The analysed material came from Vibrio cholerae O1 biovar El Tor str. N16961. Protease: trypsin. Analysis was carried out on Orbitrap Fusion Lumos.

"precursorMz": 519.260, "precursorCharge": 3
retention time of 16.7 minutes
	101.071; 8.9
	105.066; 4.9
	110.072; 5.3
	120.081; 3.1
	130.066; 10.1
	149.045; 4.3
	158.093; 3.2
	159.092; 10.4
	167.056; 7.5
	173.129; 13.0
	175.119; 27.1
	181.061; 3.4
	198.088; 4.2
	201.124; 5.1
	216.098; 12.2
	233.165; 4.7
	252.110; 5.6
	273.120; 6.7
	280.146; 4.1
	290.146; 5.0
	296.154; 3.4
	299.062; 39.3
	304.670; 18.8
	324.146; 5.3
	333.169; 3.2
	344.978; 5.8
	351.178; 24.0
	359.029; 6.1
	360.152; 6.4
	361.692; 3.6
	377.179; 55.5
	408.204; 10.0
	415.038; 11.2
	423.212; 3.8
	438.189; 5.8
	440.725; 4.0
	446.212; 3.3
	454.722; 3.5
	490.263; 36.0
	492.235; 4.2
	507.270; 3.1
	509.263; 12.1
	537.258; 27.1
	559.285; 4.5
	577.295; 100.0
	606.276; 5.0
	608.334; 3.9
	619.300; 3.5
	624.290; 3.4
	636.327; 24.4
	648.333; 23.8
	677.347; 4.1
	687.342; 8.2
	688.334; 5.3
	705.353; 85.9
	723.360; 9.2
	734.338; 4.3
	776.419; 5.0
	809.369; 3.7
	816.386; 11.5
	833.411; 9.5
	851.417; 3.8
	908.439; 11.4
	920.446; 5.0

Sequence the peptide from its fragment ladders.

The neutral mass of the precursor (m/z 519.260, 3+) is 1554.758 Da.

Start at 19.018 (water plus a proton) and follow the y series from the C-terminus:
y1 175.119: +156.101 = R
y2 290.146: +115.027 = D
y3 377.179: +87.033 = S
y4 490.263: +113.084 = L/I
y5 577.295: +87.032 = S
y6 648.333: +71.038 = A
y7 705.353: +57.020 = G
y8 833.411: +128.058 = Q
y9 920.446: +87.035 = S
MH+ minus the last y ion: 635.32 = unidentified residues

Stepping through the b ions from the N-terminus, beginning from a proton (1.007):
b(n) 351.178: +350.171 = unidentified residues
b(n) 537.258: +186.080 = W
b(n) 636.327: +99.069 = V
b(n) 723.360: +87.033 = S
b(n) 851.417: +128.057 = Q
b(n) 908.439: +57.022 = G

The steps fix (350.171 Da)WVSQGASLSDR, where a mass stands for residues that they leave open. L is written for L/I.

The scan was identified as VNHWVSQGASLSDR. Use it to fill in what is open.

350.171 Da is VNH, whose residues add up to 350.170.
The whole peptide comes to 1554.754 Da, against 1554.758 measured.

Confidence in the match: secure, 99%
Peak assignments:
175.119 y1+
290.146 y2+
377.179 y3+
490.263 y4+
577.295 y5+
648.333 y6+
705.353 y7+
833.411 y8+
920.446 y9+
351.178 b3+
537.258 b4+
636.327 b5+
723.360 b6+
851.417 b7+
908.439 b8+
454.722 b8++
158.093 y1-NH3+
273.120 y2-NH3+
360.152 y3-NH3+
559.285 y5-H2O+
280.146 y5-H2O++
687.342 y7-H2O+
688.334 y7-NH3+
816.386 y8-NH3+
408.204 y8-H2O++
333.169 b3-H2O+
619.300 b5-NH3+
446.212 b8-NH3++
509.263 a4+
608.334 a5+
173.129 int. SL-CO
198.088 int. SQ-H2O
201.124 int. SL
216.098 int. SQ
252.110 int. NH
296.154 int. HW-CO
324.146 int. HW
423.212 int. HWV
438.189 int. NHW
101.071 imm(Q)
110.072 imm(H)
159.092 imm(W)